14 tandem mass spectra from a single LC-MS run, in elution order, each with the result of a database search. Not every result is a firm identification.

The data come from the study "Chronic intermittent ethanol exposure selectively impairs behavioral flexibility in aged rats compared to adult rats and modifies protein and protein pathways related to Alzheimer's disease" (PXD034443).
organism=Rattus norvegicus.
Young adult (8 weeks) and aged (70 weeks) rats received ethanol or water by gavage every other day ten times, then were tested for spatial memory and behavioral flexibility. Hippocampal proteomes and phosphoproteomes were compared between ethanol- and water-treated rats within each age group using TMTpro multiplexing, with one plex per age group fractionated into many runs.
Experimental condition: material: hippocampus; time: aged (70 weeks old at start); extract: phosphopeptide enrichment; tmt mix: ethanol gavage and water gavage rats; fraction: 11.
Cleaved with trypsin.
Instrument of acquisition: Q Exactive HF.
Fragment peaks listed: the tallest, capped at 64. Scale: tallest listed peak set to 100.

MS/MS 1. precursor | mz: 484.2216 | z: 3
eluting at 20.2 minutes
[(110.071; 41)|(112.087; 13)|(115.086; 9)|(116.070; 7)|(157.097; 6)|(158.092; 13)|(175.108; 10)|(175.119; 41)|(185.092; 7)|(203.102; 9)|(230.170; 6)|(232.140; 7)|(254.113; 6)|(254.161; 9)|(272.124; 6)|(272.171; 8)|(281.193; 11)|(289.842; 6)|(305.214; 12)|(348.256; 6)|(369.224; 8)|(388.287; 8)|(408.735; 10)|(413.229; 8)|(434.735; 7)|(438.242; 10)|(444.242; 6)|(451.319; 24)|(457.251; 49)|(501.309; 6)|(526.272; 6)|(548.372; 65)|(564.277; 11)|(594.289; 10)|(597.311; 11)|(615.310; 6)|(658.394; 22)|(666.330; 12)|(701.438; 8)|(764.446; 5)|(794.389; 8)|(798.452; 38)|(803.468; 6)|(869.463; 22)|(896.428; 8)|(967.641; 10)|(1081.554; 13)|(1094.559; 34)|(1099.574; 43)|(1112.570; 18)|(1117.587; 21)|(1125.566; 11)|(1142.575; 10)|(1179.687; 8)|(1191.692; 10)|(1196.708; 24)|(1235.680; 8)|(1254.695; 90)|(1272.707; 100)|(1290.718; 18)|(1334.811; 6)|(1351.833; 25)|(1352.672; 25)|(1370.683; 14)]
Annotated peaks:
immonium R-NH3 112.087
y1-NH3 158.092
y1 175.119
y2 232.140
cleaved tag 305.214
y4 457.251
b2-NH3 501.309
y5-H3PO4 526.272
y6-H3PO4 597.311
b4-H3PO4 658.394
b6-H3PO4 896.428
Plausible peptides:
#1 [+304.2071]-RGAS[+79.9663]AS[+79.9663]PQGR, probability 90%
Formula: C46[13C]7H94N18[15N]2O23P2
Taxon: Rattus norvegicus
Order not fixed by the main ion series: R1-S6, P7-Q8

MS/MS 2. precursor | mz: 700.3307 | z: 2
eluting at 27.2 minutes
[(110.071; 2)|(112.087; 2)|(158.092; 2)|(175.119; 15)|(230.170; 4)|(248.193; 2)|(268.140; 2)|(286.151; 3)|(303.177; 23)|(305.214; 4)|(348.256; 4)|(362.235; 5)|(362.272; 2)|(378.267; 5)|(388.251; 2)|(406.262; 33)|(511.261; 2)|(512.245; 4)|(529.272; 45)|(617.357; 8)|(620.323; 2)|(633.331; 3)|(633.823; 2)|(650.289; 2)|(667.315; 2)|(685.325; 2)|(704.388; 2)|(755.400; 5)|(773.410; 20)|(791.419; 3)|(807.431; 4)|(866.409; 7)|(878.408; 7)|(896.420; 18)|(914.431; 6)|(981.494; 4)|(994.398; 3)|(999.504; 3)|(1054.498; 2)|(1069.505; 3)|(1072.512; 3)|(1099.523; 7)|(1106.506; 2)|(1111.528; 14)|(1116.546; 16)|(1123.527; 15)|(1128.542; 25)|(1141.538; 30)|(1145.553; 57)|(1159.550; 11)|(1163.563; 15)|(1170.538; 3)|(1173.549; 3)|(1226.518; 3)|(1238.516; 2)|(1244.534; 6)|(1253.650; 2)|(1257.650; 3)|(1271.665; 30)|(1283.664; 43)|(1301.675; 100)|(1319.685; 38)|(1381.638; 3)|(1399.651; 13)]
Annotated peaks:
immonium R-NH3 112.087
y1-NH3 158.092
y1 175.119
y2-NH3 286.151
y2 303.177
cleaved tag 305.214
a1 378.267
b1 406.262
y4-H2O 511.261
y4-NH3 512.245
y4 529.272
b3 617.357
y6-H3PO4 685.325
b4 704.388
b5-H3PO4 773.410
y8-H3PO4 896.420
y8 994.398
b7-H3PO4 999.504
prec 1399.651
Plausible peptides:
#1 [+304.2071]-TPNSS[+79.9663]PEQR, probability 99%
Formula: C48[13C]7H92N15[15N]2O23P
Order not fixed by the main ion series: P2-N3, P6-E7

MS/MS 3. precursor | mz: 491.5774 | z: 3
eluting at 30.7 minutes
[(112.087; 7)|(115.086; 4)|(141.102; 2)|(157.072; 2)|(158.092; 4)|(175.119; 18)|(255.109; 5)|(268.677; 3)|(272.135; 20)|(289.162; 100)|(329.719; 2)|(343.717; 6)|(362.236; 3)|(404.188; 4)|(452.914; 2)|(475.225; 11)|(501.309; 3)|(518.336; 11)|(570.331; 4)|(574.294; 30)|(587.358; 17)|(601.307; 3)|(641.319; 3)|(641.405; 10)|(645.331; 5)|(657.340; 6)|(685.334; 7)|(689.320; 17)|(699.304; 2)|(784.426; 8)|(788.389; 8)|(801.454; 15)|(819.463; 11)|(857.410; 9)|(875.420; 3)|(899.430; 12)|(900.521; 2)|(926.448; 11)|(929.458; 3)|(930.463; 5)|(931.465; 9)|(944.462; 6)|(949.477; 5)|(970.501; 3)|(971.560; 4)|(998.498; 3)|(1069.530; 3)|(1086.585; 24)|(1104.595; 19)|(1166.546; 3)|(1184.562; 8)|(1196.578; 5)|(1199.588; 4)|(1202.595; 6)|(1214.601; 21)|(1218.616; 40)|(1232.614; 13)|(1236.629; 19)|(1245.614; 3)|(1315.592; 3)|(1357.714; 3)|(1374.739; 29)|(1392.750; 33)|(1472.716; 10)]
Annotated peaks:
immonium R-NH3 112.087
y1-NH3 158.092
y1 175.119
y2-NH3 272.135
y2 289.162
b4-H3PO4++ 343.717
b1 362.236
y3 404.188
y4 475.225
b2-NH3 501.309
b2 518.336
y5 574.294
b3-H3PO4 587.358
a3 657.340
b3 685.334
y6 689.320
y7 788.389
b5-H3PO4 801.454
y8-H3PO4 857.410
b5 899.430
b6-H3PO4 900.521
a6 970.501
b7-H3PO4 971.560
b6 998.498
b7 1069.530
b8-H3PO4 1086.585
b8-H2O 1166.546
b8 1184.562
prec 1472.716
Plausible peptides:
#1 [+304.2071]-GRS[+79.9663]VDVADNR, probability 99%
Formula: C50[13C]7H99N18[15N]2O23P
Taxon: Rattus norvegicus
Order not fixed by the main ion series: none

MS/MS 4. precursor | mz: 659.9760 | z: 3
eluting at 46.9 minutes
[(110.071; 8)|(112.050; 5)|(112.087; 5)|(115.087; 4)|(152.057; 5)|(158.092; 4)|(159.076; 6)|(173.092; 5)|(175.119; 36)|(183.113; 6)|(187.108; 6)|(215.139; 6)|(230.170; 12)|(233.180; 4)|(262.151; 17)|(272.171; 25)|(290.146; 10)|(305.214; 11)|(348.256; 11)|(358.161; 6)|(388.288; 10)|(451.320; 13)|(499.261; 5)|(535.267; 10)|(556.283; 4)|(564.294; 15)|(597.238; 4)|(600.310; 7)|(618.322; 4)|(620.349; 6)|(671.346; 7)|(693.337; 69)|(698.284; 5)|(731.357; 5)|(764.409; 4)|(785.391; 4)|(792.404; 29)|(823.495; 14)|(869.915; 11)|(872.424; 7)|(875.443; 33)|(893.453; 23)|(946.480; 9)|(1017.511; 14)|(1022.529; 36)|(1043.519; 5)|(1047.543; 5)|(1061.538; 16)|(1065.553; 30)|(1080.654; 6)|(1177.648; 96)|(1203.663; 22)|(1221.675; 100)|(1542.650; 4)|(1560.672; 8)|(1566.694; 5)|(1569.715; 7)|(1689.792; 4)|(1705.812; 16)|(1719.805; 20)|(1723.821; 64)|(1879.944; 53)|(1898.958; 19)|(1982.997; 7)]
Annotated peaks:
immonium R-NH3 112.087
y1-NH3 158.092
y1 175.119
y2 272.171
cleaved tag 305.214
y5-H3PO4 499.261
b3 564.294
y5 597.238
y6-H3PO4 600.310
y7-H3PO4 671.346
b4 693.337
y6 698.284
a5 764.409
b5 792.404
b6-H2O 875.443
b6 893.453
b7-H2O 946.480
b16-H3PO4 1705.812
Plausible peptides:
#1 [+304.2071]-GSDEVTASSAATGTS[+79.9663]PR, probability 85%
#2 [+304.2071]-GSDEVTASSAATGT[+79.9663]SPR, probability 10%
Formula: C70[13C]7H130N21[15N]2O35P
Taxon: Rattus norvegicus
Order not fixed by the main ion series: G1-D3, A7-A11, G13-S15

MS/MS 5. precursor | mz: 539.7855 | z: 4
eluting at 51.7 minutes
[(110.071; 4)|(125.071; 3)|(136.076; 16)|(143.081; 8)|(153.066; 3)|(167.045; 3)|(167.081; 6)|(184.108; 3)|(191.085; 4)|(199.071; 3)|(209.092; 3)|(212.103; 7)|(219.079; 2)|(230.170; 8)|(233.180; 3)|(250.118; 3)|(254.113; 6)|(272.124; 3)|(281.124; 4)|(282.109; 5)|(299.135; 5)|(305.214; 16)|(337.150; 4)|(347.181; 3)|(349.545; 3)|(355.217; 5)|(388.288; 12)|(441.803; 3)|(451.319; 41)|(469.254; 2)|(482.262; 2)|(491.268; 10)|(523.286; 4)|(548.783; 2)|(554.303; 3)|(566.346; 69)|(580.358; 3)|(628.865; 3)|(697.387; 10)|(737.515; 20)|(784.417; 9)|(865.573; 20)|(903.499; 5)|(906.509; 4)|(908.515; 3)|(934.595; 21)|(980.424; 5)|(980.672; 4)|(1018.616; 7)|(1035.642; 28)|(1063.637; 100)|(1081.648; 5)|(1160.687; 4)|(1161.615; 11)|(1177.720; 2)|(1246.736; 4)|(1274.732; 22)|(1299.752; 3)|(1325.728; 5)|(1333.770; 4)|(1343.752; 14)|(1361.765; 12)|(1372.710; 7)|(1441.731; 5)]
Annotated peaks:
internal-PN-CO 184.108
internal-SM-CO 191.085
internal-PN 212.103
internal-SM 219.079
internal-PNS-H2O 281.124
internal-PNS 299.135
cleaved tag 305.214
y1 451.319
y2 566.346
y3 697.387
b1 737.515
y4 784.417
b2 865.573
b3-H3PO4 934.595
b4-H3PO4 1063.637
b5-H3PO4 1160.687
b4 1161.615
b6-H3PO4 1274.732
b7-H3PO4 1361.765
b6 1372.710
b7-H2O 1441.731
Plausible peptides:
#1 [+304.2071]-K[+304.2071]QS[+79.9663]EPNSMDK[+304.2071], probability 99%
Formula: C70[13C]21H154N17[15N]6O31PS
Taxon: Rattus norvegicus
Order not fixed by the main ion series: S3-E4, P5-N6

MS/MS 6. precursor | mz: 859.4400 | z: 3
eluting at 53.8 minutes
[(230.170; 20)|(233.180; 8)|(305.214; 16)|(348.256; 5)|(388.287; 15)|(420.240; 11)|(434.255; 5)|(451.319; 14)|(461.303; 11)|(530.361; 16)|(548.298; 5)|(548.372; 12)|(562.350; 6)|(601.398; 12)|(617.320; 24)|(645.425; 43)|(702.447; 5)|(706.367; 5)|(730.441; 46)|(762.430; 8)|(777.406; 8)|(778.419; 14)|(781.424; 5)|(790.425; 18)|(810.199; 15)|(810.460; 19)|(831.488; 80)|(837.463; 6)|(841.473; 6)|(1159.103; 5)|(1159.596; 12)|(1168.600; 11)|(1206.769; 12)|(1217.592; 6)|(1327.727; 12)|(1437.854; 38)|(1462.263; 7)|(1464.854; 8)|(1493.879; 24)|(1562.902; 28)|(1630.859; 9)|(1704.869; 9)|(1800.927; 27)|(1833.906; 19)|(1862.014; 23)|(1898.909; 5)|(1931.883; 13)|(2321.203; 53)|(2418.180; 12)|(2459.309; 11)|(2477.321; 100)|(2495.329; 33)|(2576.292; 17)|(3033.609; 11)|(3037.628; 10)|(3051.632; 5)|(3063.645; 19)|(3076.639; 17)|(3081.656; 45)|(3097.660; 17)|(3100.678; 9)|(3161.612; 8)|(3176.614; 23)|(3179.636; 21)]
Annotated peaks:
cleaved tag 305.214
b1 420.240
y1 451.319
y2-H2O 530.361
b2 548.298
y2 548.372
b3-H3PO4 617.320
y3 645.425
y5 1206.769
y7 1464.854
b10-H3PO4 1704.869
b11-H3PO4 1833.906
y11 1862.014
b11 1931.883
prec 2576.292
Plausible peptides:
#1 [+304.2071]-DQS[+79.9663]PQGDEEK[+304.2071]EPPK[+304.2071], probability 99%
Formula: C89[13C]21H178N21[15N]6O40P
Taxon: Rattus norvegicus
Order not fixed by the main ion series: P4-D7, K10-E11

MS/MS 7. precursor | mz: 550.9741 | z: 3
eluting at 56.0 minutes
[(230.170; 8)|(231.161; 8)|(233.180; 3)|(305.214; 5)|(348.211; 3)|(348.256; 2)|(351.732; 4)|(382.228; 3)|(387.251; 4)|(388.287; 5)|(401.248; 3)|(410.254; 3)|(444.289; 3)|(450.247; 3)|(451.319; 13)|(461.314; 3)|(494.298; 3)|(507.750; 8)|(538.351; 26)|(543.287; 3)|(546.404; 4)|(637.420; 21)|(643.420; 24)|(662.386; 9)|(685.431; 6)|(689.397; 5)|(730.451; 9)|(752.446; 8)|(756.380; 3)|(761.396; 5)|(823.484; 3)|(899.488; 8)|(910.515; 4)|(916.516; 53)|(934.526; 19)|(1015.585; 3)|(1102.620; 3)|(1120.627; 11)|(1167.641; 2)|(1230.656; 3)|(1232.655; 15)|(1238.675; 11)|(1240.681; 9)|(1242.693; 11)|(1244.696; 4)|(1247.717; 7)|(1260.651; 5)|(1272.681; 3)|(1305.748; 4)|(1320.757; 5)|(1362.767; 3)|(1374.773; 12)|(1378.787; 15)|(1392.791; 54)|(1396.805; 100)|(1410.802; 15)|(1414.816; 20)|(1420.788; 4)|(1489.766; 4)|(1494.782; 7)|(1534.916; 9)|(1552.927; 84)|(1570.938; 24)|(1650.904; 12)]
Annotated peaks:
b1++ 231.161
cleaved tag 305.214
b5-H3PO4++ 401.248
y1 451.319
b1 461.314
b6++ 507.750
y2 538.351
a2 546.404
y3 637.420
b3-H3PO4 643.420
b4-H3PO4 730.451
y4 752.446
y5 823.484
y6 910.515
b6-H3PO4 916.516
b7-H3PO4 1015.585
b8-H3PO4 1102.620
prec 1650.904
Plausible peptides:
#1 [+304.2071]-RLS[+79.9663]SADVSK[+304.2071], probability 95%
Formula: C55[13C]14H122N15[15N]4O24P
Taxon: Rattus norvegicus
Order not fixed by the main ion series: L2-S3

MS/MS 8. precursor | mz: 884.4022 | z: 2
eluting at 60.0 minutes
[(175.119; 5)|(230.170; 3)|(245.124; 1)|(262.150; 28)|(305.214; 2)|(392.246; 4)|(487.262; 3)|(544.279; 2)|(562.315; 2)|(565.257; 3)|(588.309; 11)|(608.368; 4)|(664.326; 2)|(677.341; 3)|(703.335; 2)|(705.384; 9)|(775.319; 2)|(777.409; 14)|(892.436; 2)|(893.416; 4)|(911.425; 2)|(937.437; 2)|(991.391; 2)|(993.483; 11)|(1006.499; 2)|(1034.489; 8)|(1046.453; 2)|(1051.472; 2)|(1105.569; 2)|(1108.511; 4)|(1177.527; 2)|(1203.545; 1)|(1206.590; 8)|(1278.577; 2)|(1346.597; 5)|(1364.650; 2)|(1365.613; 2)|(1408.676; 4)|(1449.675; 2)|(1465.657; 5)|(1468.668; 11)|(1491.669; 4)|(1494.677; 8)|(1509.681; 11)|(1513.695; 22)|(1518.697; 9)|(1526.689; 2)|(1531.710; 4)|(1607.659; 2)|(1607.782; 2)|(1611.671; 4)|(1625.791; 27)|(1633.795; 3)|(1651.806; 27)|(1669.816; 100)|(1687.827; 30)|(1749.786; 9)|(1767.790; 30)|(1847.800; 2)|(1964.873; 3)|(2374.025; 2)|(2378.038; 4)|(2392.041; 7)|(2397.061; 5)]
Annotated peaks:
y1 175.119
y2-NH3 245.124
y2 262.150
cleaved tag 305.214
b1 392.246
b3-H3PO4 562.315
y5 565.257
y6 664.326
b4-H3PO4 677.341
b4 775.319
y7 777.409
y8 892.436
b6-H3PO4 893.416
b6 991.391
y9 993.483
b7-H3PO4 1006.499
b8-H3PO4 1105.569
y10 1108.511
y11-H3PO4 1177.527
b8 1203.545
y12-H3PO4 1278.577
b11-H3PO4 1408.676
prec 1767.790
Plausible peptides:
#1 [+304.2071]-STS[+79.9663]DTDLVTSDSR, probability 80%
#2 [+304.2071]-ST[+79.9663]SDTDLVTSDSR, probability 20%
Taxon: Rattus norvegicus

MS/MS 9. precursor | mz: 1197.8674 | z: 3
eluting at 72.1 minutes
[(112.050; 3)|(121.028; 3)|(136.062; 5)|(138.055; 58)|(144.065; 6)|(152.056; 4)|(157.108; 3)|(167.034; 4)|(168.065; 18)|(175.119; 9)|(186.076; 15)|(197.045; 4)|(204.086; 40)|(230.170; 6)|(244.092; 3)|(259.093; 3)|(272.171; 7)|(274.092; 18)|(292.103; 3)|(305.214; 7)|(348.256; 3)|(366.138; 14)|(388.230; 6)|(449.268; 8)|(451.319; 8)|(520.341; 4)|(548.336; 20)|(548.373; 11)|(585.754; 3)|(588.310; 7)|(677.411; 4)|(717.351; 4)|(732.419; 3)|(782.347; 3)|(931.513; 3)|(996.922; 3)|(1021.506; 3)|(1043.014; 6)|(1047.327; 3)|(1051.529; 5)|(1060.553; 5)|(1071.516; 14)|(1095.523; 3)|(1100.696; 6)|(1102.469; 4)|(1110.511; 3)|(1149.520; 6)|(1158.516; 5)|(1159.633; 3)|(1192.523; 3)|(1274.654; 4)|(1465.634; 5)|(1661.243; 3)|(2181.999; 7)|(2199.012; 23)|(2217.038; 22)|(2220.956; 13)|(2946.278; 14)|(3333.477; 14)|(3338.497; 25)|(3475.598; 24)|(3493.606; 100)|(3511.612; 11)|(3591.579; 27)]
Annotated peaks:
y1-H2O 157.108
y1 175.119
cleaved tag 305.214
y3 388.230
b2 449.268
a3 520.341
b3 548.336
y5 588.310
y6 717.351
b5 732.419
y13++ 782.347
b7 931.513
y18-H3PO4++ 996.922
b8 1060.553
y9-H2O 1071.516
b9 1159.633
b10 1274.654
y27-H3PO4 2946.278
prec 3591.579
Plausible peptides:
#1 [+304.2071]-GSVPSAQEVDQVSS[+79.9663]SADETEDERSEAENVR, probability 25%
#2 [+304.2071]-GSVPSAQEVDQVS[+79.9663]SSADETEDERSEAENVR, probability 25%
#3 [+304.2071]-GSVPSAQEVDQVSSS[+79.9663]ADETEDERSEAENVR, probability 20%
#4 [+304.2071]-GSVPSAQEVDQVSSSADETEDERS[+79.9663]EAENVR, probability 15%

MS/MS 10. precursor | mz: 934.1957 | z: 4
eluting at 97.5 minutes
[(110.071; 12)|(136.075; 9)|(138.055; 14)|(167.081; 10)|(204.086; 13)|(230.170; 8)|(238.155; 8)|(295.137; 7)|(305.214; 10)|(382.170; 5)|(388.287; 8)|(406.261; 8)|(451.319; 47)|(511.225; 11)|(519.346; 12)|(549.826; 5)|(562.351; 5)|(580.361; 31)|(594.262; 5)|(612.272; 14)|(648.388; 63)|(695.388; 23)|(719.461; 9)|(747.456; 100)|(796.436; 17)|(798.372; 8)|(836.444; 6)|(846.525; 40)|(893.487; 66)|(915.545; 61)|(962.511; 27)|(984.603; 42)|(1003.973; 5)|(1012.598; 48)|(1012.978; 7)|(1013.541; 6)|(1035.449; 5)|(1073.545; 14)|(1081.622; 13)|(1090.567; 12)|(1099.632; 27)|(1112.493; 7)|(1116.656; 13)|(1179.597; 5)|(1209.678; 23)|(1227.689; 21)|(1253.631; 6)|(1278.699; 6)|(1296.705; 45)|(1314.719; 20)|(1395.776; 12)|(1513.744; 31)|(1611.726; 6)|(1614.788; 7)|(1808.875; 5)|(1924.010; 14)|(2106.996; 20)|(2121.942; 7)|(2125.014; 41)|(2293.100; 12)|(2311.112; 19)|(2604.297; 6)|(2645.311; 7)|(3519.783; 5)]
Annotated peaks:
immonium H 110.071
immonium Y 136.075
cleaved tag 305.214
b1 406.261
y1 451.319
b2 519.346
y2-H2O 562.351
y2 580.361
b3 648.388
y3 695.388
a4 719.461
b4 747.456
y4 796.436
b5 846.525
y5 893.487
b6-H3PO4 915.545
y6-H3PO4 962.511
b7-H3PO4 1012.598
y7-H3PO4 1090.567
b8-H3PO4 1099.632
b8-H2O 1179.597
b9-H3PO4 1227.689
y8-H3PO4 1253.631
b10-H3PO4 1314.719
y10-H3PO4 1513.744
y10 1611.726
y11-H3PO4 1614.788
y13-H3PO4 1808.875
b17-H3PO4 1924.010
y16 2121.942
y17-H3PO4 2125.014
y19-H3PO4 2311.112
Plausible peptides:
#1 [+304.2071]-TLEVVS[+79.9663]PSQSVTGSAGHTPYYQS[+79.9663]PTDEK[+304.2071], probability 98%
Formula: C144[13C]14H249N35[15N]4O60P2
Taxon: Rattus norvegicus
Order not fixed by the main ion series: S6-T12, G13-T18, P19-S23

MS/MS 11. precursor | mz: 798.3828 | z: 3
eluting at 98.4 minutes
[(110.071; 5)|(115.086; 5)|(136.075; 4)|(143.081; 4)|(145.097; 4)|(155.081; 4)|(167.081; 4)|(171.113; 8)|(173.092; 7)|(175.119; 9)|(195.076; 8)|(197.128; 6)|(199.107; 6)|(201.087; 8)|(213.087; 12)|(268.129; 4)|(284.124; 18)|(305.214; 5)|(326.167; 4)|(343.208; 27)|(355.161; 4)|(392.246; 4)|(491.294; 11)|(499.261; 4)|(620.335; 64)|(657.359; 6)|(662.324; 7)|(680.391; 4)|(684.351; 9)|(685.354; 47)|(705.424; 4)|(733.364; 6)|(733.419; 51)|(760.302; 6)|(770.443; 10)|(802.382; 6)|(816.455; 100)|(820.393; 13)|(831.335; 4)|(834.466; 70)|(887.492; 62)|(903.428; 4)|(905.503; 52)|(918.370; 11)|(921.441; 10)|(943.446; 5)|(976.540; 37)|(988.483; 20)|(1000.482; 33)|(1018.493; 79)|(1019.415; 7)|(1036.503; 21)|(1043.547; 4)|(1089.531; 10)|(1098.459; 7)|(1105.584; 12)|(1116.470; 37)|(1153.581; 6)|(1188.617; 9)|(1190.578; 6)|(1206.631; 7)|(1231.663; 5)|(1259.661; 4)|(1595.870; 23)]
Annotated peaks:
internal-AA-CO 115.086
immonium Y 136.075
internal-AA 143.081
internal-TA-CO 145.097
internal-TA-H2O 155.081
internal-PT-CO 171.113
internal-TA 173.092
y1 175.119
internal-PT 199.107
internal-AE 201.087
cleaved tag 305.214
y3 343.208
b1 491.294
y5-H3PO4 499.261
b2 620.335
y6-H3PO4 662.324
a3 705.424
y7-H3PO4 733.364
b3 733.419
y6 760.302
b4-H2O 816.455
y8-H3PO4 820.393
y7 831.335
b4 834.466
b5-H2O 887.492
b5 905.503
y8 918.370
y9-H3PO4 921.441
b6 976.540
y10-H3PO4 1018.493
y9 1019.415
y11-H3PO4 1089.531
y10-H2O 1098.459
b7 1105.584
y10 1116.470
b8-H2O 1188.617
y12-H3PO4 1190.578
b8 1206.631
b9-H2O 1259.661
Plausible peptides:
#1 [+304.2071]-WEITAAETAPTSAYSS[+79.9663]PAR, probability 85%
#2 [+304.2071]-WEITAAETAPTSAYS[+79.9663]SPAR, probability 10%
Formula: C96[13C]7H159N24[15N]2O37P
Taxon: Rattus norvegicus
Order not fixed by the main ion series: Y14-S16, P17-A18

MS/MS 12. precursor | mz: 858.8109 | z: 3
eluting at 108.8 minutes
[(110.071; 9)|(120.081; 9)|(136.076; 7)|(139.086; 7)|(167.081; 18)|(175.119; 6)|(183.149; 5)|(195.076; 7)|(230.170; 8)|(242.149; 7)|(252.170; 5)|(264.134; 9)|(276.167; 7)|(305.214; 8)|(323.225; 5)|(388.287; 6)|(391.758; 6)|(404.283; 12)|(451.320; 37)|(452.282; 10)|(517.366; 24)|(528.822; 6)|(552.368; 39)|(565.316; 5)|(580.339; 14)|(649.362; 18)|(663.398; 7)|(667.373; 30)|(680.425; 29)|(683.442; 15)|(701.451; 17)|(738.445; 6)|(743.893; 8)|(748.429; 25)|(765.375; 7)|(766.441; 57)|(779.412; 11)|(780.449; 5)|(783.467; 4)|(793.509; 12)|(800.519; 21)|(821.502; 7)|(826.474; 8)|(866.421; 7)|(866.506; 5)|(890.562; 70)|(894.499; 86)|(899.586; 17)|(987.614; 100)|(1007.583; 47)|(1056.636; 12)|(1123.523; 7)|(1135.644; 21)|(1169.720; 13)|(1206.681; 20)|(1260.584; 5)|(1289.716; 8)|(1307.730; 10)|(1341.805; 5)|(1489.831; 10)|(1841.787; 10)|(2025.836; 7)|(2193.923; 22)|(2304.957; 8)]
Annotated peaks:
immonium F 120.081
internal-QI 242.149
cleaved tag 305.214
y1 451.320
b1 452.282
y7-H3PO4++ 528.822
y2 552.368
b2 580.339
b3-H2O 649.362
y3-NH3 663.398
b3 667.373
y3 680.425
a4 738.445
b4-H2O 748.429
b4 766.441
y4 793.509
a5 866.506
y5 890.562
b5 894.499
y6 987.614
b6 1007.583
y7-H3PO4 1056.636
b7 1135.644
y8-H3PO4 1169.720
b8 1206.681
b9-H2O 1289.716
b9 1307.730
y10-H3PO4 1341.805
b11-H3PO4 1489.831
Plausible peptides:
#1 [+304.2071]-FQSVQIQATLS[+79.9663]PPLQTK[+304.2071], probability 99%
Formula: C101[13C]14H191N24[15N]4O35P
Taxon: Rattus norvegicus
Order not fixed by the main ion series: L10-S11

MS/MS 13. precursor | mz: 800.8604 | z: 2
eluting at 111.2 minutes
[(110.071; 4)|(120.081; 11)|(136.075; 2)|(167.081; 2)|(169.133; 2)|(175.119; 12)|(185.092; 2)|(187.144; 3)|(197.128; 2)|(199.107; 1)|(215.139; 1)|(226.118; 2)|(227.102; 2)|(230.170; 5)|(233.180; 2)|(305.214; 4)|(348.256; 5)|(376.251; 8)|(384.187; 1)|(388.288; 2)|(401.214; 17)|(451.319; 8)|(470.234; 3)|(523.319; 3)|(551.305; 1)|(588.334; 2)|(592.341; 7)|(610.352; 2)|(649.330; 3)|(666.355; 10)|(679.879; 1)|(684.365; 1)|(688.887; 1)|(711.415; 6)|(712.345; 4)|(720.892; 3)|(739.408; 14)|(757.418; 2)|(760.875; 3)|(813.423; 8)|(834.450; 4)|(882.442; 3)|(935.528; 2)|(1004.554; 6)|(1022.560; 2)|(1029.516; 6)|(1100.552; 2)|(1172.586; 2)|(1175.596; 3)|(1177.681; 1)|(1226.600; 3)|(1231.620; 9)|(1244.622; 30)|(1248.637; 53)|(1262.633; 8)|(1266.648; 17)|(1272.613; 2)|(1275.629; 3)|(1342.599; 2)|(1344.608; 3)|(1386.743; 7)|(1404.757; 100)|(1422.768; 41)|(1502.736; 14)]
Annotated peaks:
immonium F 120.081
y1 175.119
cleaved tag 305.214
a1 348.256
b1 376.251
y3-NH3 384.187
y3 401.214
y4-H3PO4 470.234
b2 523.319
b3-H3PO4 592.341
y6-H3PO4 666.355
b4-H3PO4 739.408
y7-H3PO4 813.423
b6-H3PO4 935.528
Plausible peptides:
#1 [+304.2071]-AFS[+79.9663]FPVS[+79.9663]PER, probability 99%
Formula: C61[13C]7H104N14[15N]2O24P2
Taxon: Rattus norvegicus
Order not fixed by the main ion series: S3-S7, P8-E9

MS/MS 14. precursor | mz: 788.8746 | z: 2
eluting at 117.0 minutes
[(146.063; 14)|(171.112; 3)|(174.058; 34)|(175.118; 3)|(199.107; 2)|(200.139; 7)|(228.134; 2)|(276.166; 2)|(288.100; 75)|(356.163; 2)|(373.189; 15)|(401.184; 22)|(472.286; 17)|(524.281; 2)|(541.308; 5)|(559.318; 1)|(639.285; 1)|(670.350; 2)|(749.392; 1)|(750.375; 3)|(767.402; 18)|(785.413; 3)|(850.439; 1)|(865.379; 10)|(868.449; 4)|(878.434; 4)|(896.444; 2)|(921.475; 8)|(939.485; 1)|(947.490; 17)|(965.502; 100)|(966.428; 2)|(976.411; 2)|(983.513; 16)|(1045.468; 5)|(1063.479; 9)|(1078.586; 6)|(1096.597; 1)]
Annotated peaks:
a1 146.063
internal-PT-CO 171.112
b1 174.058
y1 175.118
internal-PT 199.107
internal-NL-CO 200.139
internal-NL 228.134
y2 276.166
b2 288.100
a3 373.189
b3 401.184
y4 472.286
y5-H3PO4 541.308
y5 639.285
y6-H3PO4 670.350
y7-H3PO4 767.402
y7 865.379
y8-H3PO4 868.449
y9-H3PO4 965.502
y8 966.428
y9-H2O 1045.468
y9 1063.479
y10-H3PO4 1078.586
Plausible peptides:
#1 [+42.0106]-MNLLPTPES[+79.9663]PVTR, probability 99%
Formula: C65H110N17O24PS
Taxon: Rattus norvegicus
Order not fixed by the main ion series: P7-E8, P10-V11